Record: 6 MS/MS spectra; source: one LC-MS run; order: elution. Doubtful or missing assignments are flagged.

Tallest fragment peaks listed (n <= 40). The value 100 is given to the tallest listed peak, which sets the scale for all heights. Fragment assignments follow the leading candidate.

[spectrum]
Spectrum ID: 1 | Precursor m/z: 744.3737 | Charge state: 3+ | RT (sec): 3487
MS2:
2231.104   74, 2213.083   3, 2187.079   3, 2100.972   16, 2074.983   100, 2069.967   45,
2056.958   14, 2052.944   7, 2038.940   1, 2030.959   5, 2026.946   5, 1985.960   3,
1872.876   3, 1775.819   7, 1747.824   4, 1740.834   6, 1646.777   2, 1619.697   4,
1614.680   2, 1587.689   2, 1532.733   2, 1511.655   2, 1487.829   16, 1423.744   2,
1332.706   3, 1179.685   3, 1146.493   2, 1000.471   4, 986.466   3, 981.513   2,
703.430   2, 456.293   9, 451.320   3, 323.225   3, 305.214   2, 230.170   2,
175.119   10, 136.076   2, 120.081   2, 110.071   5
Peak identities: none made
First choice: none found

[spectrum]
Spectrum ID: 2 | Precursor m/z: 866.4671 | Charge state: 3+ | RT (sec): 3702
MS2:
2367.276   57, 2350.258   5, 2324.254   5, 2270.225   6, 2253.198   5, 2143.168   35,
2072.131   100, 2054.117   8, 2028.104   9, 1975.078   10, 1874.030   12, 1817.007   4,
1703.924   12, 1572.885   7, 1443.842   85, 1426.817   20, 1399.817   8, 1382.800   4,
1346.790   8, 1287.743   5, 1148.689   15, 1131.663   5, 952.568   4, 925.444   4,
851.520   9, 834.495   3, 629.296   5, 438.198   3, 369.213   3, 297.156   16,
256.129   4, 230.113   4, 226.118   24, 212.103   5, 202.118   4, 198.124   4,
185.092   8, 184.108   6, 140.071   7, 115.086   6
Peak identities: internal PQ-CO at 198.124, a2+ at 202.118, b2-H2O+ at 212.103, internal PQ at 226.118, b2+ at 230.113, internal PTG at 256.129, internal PQA at 297.156, internal PTGL at 369.213, b4-NH3+ at 438.198, internal PTGLME at 629.296, y7-NH3+ at 834.495, y7+ at 851.520, y8+ at 952.568, y10-NH3+ at 1131.663, y10+ at 1148.689, y12+ at 1346.790, y13-NH3+ at 1426.817, y13+ at 1443.842, y14+ at 1572.885, y15+ at 1703.924, y16+ at 1817.007, y17+ at 1874.030, y18+ at 1975.078, y19-H2O+ at 2054.117, y19+ at 2072.131, y20+ at 2143.168, y21-H2O+ at 2253.198, y22-H2O+ at 2350.258
First choice: QTPQAPTGLMEPPTPVTPVVQRPR, probability 0.99
Modifications: none | Elemental formula: C114H189N33O34S | Precursor mass error: -0.0 ppm | Intensity explained: 77% | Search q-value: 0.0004 | Protein: Synapsin-3 (Syn3, O70441)

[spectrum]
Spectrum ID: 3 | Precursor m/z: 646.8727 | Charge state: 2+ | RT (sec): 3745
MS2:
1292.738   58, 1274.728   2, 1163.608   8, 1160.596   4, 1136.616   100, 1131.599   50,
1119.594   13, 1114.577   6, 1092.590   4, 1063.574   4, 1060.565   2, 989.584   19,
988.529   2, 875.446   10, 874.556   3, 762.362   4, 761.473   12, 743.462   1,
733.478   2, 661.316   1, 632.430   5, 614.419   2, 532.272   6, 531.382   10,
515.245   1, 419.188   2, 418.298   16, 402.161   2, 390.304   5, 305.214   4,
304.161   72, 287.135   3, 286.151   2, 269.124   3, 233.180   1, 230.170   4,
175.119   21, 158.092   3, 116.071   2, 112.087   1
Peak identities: Imm-R-NH3 at 112.087, y1-NH3+ at 158.092, y1+ at 175.119, y2-H2O+ at 286.151, y2-NH3+ at 287.135, y2+ at 304.161, cleaved tag at 305.214, a1+ at 390.304, y3-NH3+ at 402.161, b1+ at 418.298, y3+ at 419.188, y4-NH3+ at 515.245, b2+ at 531.382, y4+ at 532.272, b3-H2O+ at 614.419, b3+ at 632.430, y5+ at 661.316, a4+ at 733.478, b4-H2O+ at 743.462, b4+ at 761.473, y6+ at 762.362, b5+ at 874.556, y7+ at 875.446, b6+ at 989.584, precursor+ at 1292.738
First choice: (+304.21)-IITELDER, probability 0.99
Modifications: a TMTpro tag on the N-terminus | Elemental formula: C50[13C]7H98N12[15N]2O19 | Precursor mass error: +0.0 ppm | Intensity explained: 57% | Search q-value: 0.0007 | Protein: V-type proton ATPase subunit D (Atp6v1d, A0A8I6A161)

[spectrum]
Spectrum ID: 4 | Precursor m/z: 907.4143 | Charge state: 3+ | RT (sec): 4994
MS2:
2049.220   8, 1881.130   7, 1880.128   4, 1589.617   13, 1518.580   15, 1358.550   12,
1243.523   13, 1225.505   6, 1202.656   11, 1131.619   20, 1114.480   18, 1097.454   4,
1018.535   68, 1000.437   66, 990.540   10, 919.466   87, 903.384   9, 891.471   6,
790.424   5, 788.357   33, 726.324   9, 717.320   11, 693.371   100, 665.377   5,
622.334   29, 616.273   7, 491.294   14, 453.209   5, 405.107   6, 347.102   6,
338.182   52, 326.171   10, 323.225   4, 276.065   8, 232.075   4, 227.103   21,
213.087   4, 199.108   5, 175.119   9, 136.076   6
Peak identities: Imm-Y at 136.076, y1+ at 175.119, internal PE-CO at 199.108, internal PD at 213.087, internal PE at 227.103, internal AC(+57.02) at 232.075, internal C(+57.02)D at 276.065, internal PEV at 326.171, y2+ at 338.182, internal AC(+57.02)D at 347.102, internal C(+57.02)DE at 405.107, y3+ at 453.209, b1+ at 491.294, y4+ at 616.273, b2+ at 622.334, a3+ at 665.377, b3+ at 693.371, y5+ at 717.320, y6+ at 788.357, b4+ at 790.424, a5+ at 891.471, y7+ at 903.384, b5+ at 919.466, a6+ at 990.540, y8+ at 1000.437, b6+ at 1018.535, y9-NH3+ at 1097.454, y9+ at 1114.480, b7+ at 1131.619, b8+ at 1202.656, y10-H2O+ at 1225.505, y10+ at 1243.523, y11+ at 1358.550, y12+ at 1518.580, y13+ at 1589.617
First choice: (+304.21)-WMAPEVIAC(+57.02)DENPDATYDYR, probability 0.99
Modifications: a TMTpro tag on the N-terminus and carbamidomethylation on C9 | Elemental formula: C113[13C]7H175N27[15N]2O39S2 | Precursor mass error: -0.3 ppm | Intensity explained: 96% | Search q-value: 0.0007

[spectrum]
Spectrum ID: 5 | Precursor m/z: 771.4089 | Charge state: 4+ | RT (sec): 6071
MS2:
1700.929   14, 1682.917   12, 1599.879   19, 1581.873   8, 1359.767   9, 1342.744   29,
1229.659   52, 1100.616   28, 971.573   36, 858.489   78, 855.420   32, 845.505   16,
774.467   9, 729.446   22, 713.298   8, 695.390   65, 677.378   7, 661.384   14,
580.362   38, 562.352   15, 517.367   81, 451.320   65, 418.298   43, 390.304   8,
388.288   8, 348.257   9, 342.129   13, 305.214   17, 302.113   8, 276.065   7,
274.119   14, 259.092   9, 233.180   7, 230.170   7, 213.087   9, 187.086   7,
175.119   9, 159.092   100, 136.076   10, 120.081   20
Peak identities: Imm-W at 159.092, cleaved tag at 305.214, internal PDE at 342.129, y1+ at 451.320, y2-H2O+ at 562.352, y2+ at 580.362, y3-H2O+ at 677.378, y3+ at 695.390, internal PDEIEE at 713.298, y4+ at 855.420, b11-H2O+ at 1581.873, b11+ at 1599.879, b12-H2O+ at 1682.917, b12+ at 1700.929
First choice: IVPDEIEEIK(+304.21)ETLIDWC(+57.02)DEK(+304.21), probability 0.90
Modifications: a TMTpro tag on K10, carbamidomethylation on C17 and a TMTpro tag on K20 | Elemental formula: C125[13C]14H222N26[15N]4O45S | Precursor mass error: -0.4 ppm | Intensity explained: 43% | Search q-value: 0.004 | Protein: Gephyrin (Gphn, Q03555)

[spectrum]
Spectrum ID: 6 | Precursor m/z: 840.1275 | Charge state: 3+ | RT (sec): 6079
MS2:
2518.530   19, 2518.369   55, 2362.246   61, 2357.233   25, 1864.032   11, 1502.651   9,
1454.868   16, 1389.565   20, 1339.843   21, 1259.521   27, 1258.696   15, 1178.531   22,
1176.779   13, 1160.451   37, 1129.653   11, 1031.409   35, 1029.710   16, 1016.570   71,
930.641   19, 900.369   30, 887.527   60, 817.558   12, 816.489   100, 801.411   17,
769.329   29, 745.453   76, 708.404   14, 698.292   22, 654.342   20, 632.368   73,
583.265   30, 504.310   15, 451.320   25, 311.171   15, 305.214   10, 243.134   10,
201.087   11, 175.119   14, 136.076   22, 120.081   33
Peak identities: Imm-F at 120.081, Imm-Y at 136.076, y1+ at 175.119, cleaved tag at 305.214, b3+ at 654.342, b4+ at 801.411, y4+ at 817.558, y5+ at 930.641, y6+ at 1029.710, y7+ at 1176.779, b7+ at 1178.531, y8+ at 1339.843, y9+ at 1454.868, y12+ at 1864.032
First choice: (+304.21)-SFDFFDDYFVLLK(+304.21)PR with an M+1 precursor, probability 0.99
Modifications: a TMTpro tag on the N-terminus and a TMTpro tag on K13 | Elemental formula: C110[13C]14H179N21[15N]4O30 | Intensity explained: 22% | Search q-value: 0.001 | Protein: Sterile alpha motif domain containing 9 (Samd9, A0A0G2JVW6)

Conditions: In terms of species, the sample is from Rattus norvegicus. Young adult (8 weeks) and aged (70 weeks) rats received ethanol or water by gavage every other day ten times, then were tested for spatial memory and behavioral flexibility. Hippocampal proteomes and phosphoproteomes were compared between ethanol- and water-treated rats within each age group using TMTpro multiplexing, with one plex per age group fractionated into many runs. Conditions of this sample: material: hippocampus; time: young adult (8 weeks old at start); tmt mix: ethanol gavage and water gavage rats; fraction: 18. The digestion used trypsin. Mass spectrometer: Q Exactive HF.